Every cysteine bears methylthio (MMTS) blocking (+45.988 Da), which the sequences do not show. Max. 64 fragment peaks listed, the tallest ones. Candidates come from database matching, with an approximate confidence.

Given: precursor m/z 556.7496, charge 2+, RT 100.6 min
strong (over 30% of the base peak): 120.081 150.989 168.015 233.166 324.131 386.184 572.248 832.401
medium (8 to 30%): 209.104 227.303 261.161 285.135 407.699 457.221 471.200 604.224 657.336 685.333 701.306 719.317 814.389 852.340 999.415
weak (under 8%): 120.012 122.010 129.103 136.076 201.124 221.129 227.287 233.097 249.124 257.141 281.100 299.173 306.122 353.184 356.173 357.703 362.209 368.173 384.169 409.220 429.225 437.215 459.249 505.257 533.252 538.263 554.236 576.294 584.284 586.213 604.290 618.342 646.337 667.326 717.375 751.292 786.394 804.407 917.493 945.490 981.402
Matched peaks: 120.081 is imm(F), 233.166 is a2, 832.401 is b7, 168.015 is y1, 386.184 is TFH internal, 324.131 is HAD internal, 604.224 is y5, 852.340 is y7, 261.161 is b2, 457.221 is TFHA internal, 471.200 is FHAD internal, 407.699 is b7-H2O^2+, 209.104 is HA internal, 814.389 is b7-H2O, 285.135 is FH internal, 999.415 is y8, 437.215 is HADI internal, 717.375 is b6, 804.407 is a7, 646.337 is b5, 533.252 is FTFH internal, 618.342 is a5, 368.173 is TFH-H2O internal, 281.100 is y2, 751.292 is y6, 362.209 is b3, 249.124 is FT internal, 981.402 is y8-H2O, 221.129 is FT-CO internal, 917.493 is a8, 586.213 is y5-H2O, 945.490 is b8, 356.173 is FHA internal, 257.141 is FH-CO internal
Best match: LFTFHADIC (very strong)
Matched intensity: 68%
Cleavages seen: 8 of 8
Protein's organism: Bos taurus
Specificity: one end was not made by the enzyme
Order not fixed by the main ion series: none

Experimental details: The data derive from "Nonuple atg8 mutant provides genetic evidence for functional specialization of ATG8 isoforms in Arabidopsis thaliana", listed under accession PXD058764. Origin (species): Arabidopsis thaliana. Experimental condition: strain: Col-0; material: seedlings, 7-day-old; extract: streptavidin pull-down of biotinylated proteins, on-bead trypsin digest. Proteins were proteolysed with trypsin. Fragmentation by HCD; spectra measured on Orbitrap Exploris 480.